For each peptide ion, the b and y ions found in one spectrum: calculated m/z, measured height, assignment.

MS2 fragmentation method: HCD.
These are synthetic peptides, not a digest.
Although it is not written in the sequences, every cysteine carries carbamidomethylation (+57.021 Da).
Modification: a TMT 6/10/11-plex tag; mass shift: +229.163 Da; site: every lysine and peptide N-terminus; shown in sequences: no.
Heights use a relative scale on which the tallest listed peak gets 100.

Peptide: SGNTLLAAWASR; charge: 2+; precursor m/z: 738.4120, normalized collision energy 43
1159.622 21 y11
988.557 10 y9
957.557 45 b8
887.510 35 y8
886.520 58 b7
815.482 62 b6
774.426 19 y7
702.398 100 b5
661.342 21 y6
590.305 19 y5
589.314 79 b4
519.267 13 y4
488.267 25 b3
374.224 16 b2
333.188 14 y3
317.202 23 b1
262.151 20 y2
175.119 69 y1

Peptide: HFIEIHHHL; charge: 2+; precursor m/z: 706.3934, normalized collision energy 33
1143.626 49 b7
1006.567 80 b6
869.508 73 b5
756.424 54 b4
640.846 47 b8++
572.317 37 b7++
543.279 14 y4
514.298 18 b2
503.787 34 b6++
406.220 41 y3
367.229 24 b1
269.161 100 y2

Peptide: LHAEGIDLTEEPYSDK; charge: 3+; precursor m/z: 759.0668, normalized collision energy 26
1437.742 10 b11
1096.536 10 y7
1078.609 10 b8
967.493 15 y6
965.525 15 b7
850.498 10 b6
838.451 100 y5
741.398 20 y4
737.414 15 b5
719.375 25 b11++
680.393 5 b4
654.854 15 b10++
590.332 10 b9++
578.335 35 y3
551.350 5 b3
539.808 20 b8++
491.303 15 y2
483.266 55 b7++
480.313 5 b2
425.753 5 b6++
419.729 45 y5++
376.276 25 y1
369.211 10 b5++

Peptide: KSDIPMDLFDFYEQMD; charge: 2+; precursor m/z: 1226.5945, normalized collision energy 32
1620.871 4 b10
1505.844 4 b9
1358.775 4 b8
1245.691 14 b7
1130.664 3 b6
1094.555 14 b14++
1030.526 24 b13++
999.624 2 b5
966.005 14 b12++
902.571 29 b4
884.473 41 b11++
810.939 100 b10++
789.487 42 b3
753.426 11 b9++
679.891 24 b8++
587.428 6 b1
393.144 5 y3
265.085 5 y2
134.045 3 y1

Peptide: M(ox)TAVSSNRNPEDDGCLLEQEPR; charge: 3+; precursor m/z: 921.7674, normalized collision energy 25
1246.565 44 b20++
1216.563 56 y10
1194.048 11 y21++
1143.524 11 y20++
1118.015 17 b18++
1101.536 61 y9
1053.493 6 b17++
831.883 100 b13++
774.370 94 b12++
716.856 11 b11++
603.809 11 b9++
546.787 6 b8++
529.273 11 y4
272.172 50 y2

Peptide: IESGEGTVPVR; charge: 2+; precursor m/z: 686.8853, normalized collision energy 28
1198.652 28 b10
1030.516 67 y10
1002.531 86 b8
903.462 38 b7
901.474 63 y9
814.442 19 y8
745.393 71 b5
628.378 87 y6
616.350 10 b4
559.329 21 b3
472.297 77 b2
470.309 10 y4
371.240 50 y3
343.254 81 b1
175.119 100 y1

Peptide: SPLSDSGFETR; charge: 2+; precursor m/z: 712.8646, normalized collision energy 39
1149.562 4 b9
1108.527 18 y10
1020.520 5 b8
1011.474 3 y9
898.390 7 y8
873.452 15 b7
816.430 3 b6
811.358 3 y7
729.398 21 b5
696.331 55 y6
614.371 6 b4
609.299 4 y5
552.278 1 y4
527.339 12 b3
405.209 4 y3
317.202 89 b1
276.167 100 y2
175.119 49 y1

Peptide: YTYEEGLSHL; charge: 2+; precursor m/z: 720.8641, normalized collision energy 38
1172.567 32 b8
1085.535 34 b7
1048.495 2 y9
972.451 89 b6
915.430 35 b5
786.387 49 b4
784.384 1 y7
657.345 30 b3
655.317 7 b9++
526.298 7 y5
494.281 31 b2
469.277 2 y4
393.234 32 b1
356.193 33 y3
269.161 100 y2

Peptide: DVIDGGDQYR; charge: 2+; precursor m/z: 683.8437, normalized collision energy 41
1029.505 10 b8
1022.490 27 y9
923.422 13 y8
901.446 43 b7
810.338 12 y7
786.419 12 b6
729.398 9 b5
695.311 100 y6
672.377 54 b4
638.289 3 y5
581.268 2 y4
557.350 31 b3
466.241 88 y3
444.266 50 b2
345.197 84 b1
338.182 10 y2
175.119 51 y1

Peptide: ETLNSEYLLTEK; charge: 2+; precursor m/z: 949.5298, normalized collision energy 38
1539.847 1 y11
1522.784 2 b11
1438.799 1 y10
1393.741 2 b10
1325.715 5 y9
1292.694 8 b9
1211.672 6 y8
1179.609 20 b8
1124.640 4 y7
1066.525 27 b7
995.597 11 y6
903.462 39 b6
832.534 16 y5
774.419 16 b5
719.450 34 y4
687.387 32 b4
606.366 51 y3
573.345 31 b3
505.318 36 y2
460.260 68 b2
376.276 100 y1
359.213 85 b1

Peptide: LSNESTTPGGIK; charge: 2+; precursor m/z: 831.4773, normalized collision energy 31
1319.700 31 y11
1286.679 21 b11
1232.668 15 y10
1173.595 8 b10
1118.625 8 y9
1116.573 5 b9
989.583 29 y8
962.499 57 b7
902.551 12 y7
861.452 20 b6
801.503 17 y6
760.404 18 b5
700.456 100 y5
673.372 27 b4
603.403 4 y4
546.381 7 y3
544.329 9 b3
489.360 6 y2
430.286 17 b2
376.276 44 y1
343.254 31 b1

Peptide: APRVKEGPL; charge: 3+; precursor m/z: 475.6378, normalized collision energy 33
598.879 40 b7++
562.853 60 y8++
301.207 40 b1
286.176 20 y3
277.684 40 b3++
229.155 100 y2

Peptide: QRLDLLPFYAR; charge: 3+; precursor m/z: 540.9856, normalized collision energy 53
968.609 2 b6
879.509 2 y7
855.525 5 b5
766.425 2 y6
742.441 13 b4
653.341 13 y5
627.414 1 b3
556.288 8 y4
533.335 3 b7++
514.330 3 b2
484.808 6 b6++
428.266 14 b5++
409.219 6 y3
371.724 100 b4++
358.229 14 b1
327.174 1 y5++
314.211 2 b3++
257.669 19 b2++
246.156 5 y2
175.119 35 y1
120.081 11 imm(F)